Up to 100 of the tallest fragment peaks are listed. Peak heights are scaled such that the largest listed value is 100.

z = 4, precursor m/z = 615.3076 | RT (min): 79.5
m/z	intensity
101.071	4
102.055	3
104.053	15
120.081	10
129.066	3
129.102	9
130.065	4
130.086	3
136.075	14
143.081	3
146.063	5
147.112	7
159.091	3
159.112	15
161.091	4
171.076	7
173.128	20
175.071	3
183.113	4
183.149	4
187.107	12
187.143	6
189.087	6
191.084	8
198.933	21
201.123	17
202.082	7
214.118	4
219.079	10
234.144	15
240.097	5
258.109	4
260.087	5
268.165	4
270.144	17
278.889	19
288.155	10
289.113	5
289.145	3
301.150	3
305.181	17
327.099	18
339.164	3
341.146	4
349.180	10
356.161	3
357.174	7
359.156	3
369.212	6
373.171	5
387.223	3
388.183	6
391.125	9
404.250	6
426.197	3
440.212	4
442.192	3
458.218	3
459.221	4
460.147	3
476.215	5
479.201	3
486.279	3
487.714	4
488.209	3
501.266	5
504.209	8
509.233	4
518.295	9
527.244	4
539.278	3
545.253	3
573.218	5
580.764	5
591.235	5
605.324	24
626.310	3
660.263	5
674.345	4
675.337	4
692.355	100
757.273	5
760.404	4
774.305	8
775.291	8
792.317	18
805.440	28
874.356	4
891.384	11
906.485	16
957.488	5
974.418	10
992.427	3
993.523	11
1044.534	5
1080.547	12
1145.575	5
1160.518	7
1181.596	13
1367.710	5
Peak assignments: 104.053: imm M, 129.102: y1-H2O, 130.086: y1-NH3, 147.112: y1, 159.112: internal VS-CO, 161.091: internal TS-CO, 171.076: internal TS-H2O, 173.128: internal LS-CO, 175.071: internal SS, 183.113: internal LS-H2O, 187.107: internal VS, 189.087: internal TS, 191.084: a2, 201.123: internal LS, 202.082: internal SN, 214.118: internal NV, 219.079: b2, 234.144: y2, 260.087: internal SGD, 288.155: y3-NH3, 289.113: internal SSN, 301.150: internal SNV, 305.181: y3, 373.171: internal SGDL, 387.223: y4-NH3, 388.183: internal SSNV, 391.125: b4, 404.250: y4, 476.215: a5, 501.266: y5-NH3, 504.209: b5, 518.295: y5, 591.235: b6, 605.324: y6, 660.263: b7-H2O, 674.345: y7-H2O, 692.355: y7, 774.305: b8-H2O, 775.291: b8-NH3, 792.317: b8, 805.440: y8, 874.356: b9-NH3, 891.384: b9, 906.485: y9, 974.418: b10-H2O, 992.427: b10, 993.523: y10, 1080.547: y11, 1160.518: b12-H2O, 1181.596: y12, 1367.710: y14
Best match: MSGDLSSNVTVSVTSSTISSNVASK
Confidence: secure, 99%
Formula: C99H172N28O42S; Mass error: +4.4 ppm; Observed mass: 2457.201 Da; Order not fixed by the main ion series: M1-S2, G3-D4, S7-N8, S12-V13

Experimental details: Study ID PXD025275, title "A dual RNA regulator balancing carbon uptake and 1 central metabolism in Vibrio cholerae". The sample was prepared from Vibrio cholerae O1 biovar El Tor str. N16961. Conditions of this sample: material: cell lysate immunoprecipitate; genotype: wild type with empty vector control; treatment: anti-FLAG pull-down; medium: LB; time: mid-log phase. The sample was digested using trypsin. MS instrument: Q Exactive Plus | fragmentation: HCD.